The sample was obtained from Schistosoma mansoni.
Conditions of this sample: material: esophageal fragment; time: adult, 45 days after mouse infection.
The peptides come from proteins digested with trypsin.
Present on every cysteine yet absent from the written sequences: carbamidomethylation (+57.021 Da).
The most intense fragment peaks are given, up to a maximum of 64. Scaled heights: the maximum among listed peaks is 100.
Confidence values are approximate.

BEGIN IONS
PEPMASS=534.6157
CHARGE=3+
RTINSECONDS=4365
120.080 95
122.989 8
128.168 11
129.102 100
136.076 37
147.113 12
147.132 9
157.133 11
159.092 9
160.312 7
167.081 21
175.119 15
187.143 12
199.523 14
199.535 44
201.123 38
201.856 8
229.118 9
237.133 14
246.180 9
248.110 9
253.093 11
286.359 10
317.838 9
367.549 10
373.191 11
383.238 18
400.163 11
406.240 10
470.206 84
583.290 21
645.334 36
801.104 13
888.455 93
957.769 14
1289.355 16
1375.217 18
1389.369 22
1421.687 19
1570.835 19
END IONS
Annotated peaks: 129.102 is y1-H2O; 120.080 is imm F; 888.455 is y8; 470.206 is b4-H2O; 201.123 is internal LD-CO; 645.334 is y5; 583.290 is b5-H2O; 383.238 is y3; 237.133 is internal HV; 147.113 is y1; 253.093 is internal DH; 373.191 is b3; 400.163 is internal FDH; 229.118 is internal LD; 246.180 is y2
Best hit: QMLDIIGSVFDHVK (0.90)
Mods: none
Calculated monoisotopic mass: 1600.8283 Da
Organism: Schistosoma mansoni
Stretches of unproven order: Q1-L3, D4-I6, G7-V9, F10-D11